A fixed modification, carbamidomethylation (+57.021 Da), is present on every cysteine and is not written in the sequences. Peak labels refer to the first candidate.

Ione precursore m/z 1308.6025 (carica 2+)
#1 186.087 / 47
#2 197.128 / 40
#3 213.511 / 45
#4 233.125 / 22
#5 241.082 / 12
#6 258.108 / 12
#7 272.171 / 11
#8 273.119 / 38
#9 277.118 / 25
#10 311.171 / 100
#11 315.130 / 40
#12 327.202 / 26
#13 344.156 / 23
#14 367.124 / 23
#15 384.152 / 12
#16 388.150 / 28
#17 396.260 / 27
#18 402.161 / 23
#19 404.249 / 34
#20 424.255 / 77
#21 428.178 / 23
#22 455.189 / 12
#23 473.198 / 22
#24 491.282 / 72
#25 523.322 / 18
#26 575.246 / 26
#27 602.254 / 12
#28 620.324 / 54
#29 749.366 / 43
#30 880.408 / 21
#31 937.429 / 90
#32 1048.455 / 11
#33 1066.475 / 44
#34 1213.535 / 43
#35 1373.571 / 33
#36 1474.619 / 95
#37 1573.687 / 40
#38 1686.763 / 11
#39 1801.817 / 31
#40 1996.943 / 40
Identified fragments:
404.249: y4
491.282: y5 +S
620.324: y6 +E
749.366: y7 +E
880.408: y8 +M
937.429: y9 +G
1066.475: y10 +E
1213.535: y11 +F
1373.571: y12 +C
1474.619: y13 +T
1573.687: y14 +V
1686.763: y15 +L
1996.943: y18 +PVN
344.156: b4
473.198: b5 +E
1048.455: y10-H2O
455.189: b5-H2O
602.254: b6-H2O
186.087: int GQ
197.128: int PV
258.108: int QE
273.119: int SGQ
277.118: int EF
311.171: int PVN
315.130: int GQE
327.202: int VNL
402.161: int SGQE
424.255: int PVNL
523.322: int PVNLV
Best match: ASGQEFPVNLVTCFEGMEESGSLK, 0.99
Calculated mass: 2615.1884 Da; Precursor error: +0.8 ppm; Share of listed intensity explained: 82%; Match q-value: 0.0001; Protein: Cys-Gly metallodipeptidase DUG1 (DUG1, P43616); Residues: 154-177; Protein's organism: Saccharomyces cerevisiae; Order not fixed by the main ion series: A1-Q4, P7-N9, G21-K24

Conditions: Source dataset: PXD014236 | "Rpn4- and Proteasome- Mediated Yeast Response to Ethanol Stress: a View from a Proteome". Sample: Saccharomyces cerevisiae. Recorded for this sample: medium: YPD. Enzymatic digestion was performed using trypsin. The measurements were made on Q Exactive HF.